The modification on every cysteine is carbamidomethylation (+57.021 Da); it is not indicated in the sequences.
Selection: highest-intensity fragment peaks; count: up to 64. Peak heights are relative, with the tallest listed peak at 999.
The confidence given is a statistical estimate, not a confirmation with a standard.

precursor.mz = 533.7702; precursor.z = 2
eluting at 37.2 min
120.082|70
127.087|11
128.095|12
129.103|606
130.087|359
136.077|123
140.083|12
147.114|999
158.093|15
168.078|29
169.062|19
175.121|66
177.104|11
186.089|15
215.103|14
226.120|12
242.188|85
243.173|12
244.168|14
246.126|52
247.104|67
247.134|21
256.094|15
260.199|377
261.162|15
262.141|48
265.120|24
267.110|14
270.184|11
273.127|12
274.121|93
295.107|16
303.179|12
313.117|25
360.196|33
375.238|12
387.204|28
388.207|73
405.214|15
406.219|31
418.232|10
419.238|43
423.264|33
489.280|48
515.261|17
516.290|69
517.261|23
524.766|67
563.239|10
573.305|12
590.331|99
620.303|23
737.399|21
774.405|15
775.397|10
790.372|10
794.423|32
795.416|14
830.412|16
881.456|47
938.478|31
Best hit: QGSGFTNTVR
Probability correct: 99%
Modified residues: none
What each peak is:
* 120.082 = immonium F
* 158.093 = a2
* 168.078 = b2-H2O
* 169.062 = b2-NH3
* 175.121 = y1
* 186.089 = b2
* 256.094 = b3-NH3
* 313.117 = b4-NH3
* 360.196 = y6-H2O²⁺
* 375.238 = y3
* 489.280 = y4
* 524.766 = prec-H2O²⁺
* 573.305 = y5-NH3
* 590.331 = y5
* 737.399 = y6
* 794.423 = y7
* 881.456 = y8
* 938.478 = y9

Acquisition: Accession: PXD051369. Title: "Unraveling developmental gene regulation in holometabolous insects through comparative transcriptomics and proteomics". Sample source (organism): Bombyx mori. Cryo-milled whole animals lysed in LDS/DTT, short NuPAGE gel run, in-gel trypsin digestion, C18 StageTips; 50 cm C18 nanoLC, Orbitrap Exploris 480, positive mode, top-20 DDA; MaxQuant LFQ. Conditions of this sample: material: whole animal; time: egg, freshly laid (white); stage: egg. Proteins were cut into peptides with trypsin. Setup: Orbitrap Exploris 480, HCD.